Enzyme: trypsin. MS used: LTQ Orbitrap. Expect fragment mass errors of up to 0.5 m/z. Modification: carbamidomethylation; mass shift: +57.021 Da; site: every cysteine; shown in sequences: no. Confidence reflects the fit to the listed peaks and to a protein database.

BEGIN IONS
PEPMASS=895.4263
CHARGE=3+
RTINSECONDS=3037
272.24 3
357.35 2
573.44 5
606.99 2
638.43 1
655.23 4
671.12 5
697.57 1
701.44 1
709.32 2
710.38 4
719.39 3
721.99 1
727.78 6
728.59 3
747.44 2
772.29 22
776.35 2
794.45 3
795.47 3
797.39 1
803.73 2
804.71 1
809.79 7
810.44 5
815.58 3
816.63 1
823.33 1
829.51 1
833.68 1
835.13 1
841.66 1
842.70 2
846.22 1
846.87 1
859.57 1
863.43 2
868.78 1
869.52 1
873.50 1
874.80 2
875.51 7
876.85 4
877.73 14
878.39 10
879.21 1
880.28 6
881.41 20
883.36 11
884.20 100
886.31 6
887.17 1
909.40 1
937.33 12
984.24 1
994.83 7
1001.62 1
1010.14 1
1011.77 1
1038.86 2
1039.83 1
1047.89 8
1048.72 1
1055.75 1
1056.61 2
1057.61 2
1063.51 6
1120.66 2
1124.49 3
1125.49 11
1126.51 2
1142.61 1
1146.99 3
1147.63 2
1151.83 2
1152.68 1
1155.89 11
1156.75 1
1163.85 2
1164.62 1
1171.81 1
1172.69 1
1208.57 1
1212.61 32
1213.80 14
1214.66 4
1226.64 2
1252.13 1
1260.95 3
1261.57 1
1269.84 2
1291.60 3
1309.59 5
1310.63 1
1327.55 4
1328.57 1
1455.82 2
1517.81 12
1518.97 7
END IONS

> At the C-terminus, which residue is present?
The residue is lysine (K).

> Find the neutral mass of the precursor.
2683.257 Da, where the mass equals 3 times (m/z − 1.00728).

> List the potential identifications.
QETSNHDNTDTTKPNSVIESEPIK (almost certain)

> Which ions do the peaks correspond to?
| m/z | ion |
|---|---|
| 573.44 | y5 |
| 606.99 | y11 2+ |
| 671.12 | y12 2+ |
| 772.29 | y14 2+ |
| 794.45 | b7-H2O |
| 815.58 | y7 |
| 816.63 | y7 M+1 |
| 876.85 | b16-H2O 2+ |
| 877.73 | b16-NH3 2+ |
| 880.28 | y16 2+ |
| 937.33 | y17 2+ |
| 994.83 | y18 2+ |
| 1056.61 | b19 2+ |
| 1124.49 | b10-H2O |
| 1125.49 | b10-NH3 |
| 1126.51 | b10-NH3 M+1 |
| 1155.89 | b21-H2O 2+ or b21-NH3 2+ |
| 1212.61 | y11 |
| 1213.80 | y11 M+1 |
| 1327.55 | b12-NH3 |
| 1328.57 | b12-NH3 M+1 |

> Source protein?
Eukaryotic initiation factor 4F subunit p130 (TIF4632, P39936), residues 254 to 277.

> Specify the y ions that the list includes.
y5, y7, y11, y12, y14, y16, y17 and y18.

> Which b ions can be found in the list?
b19.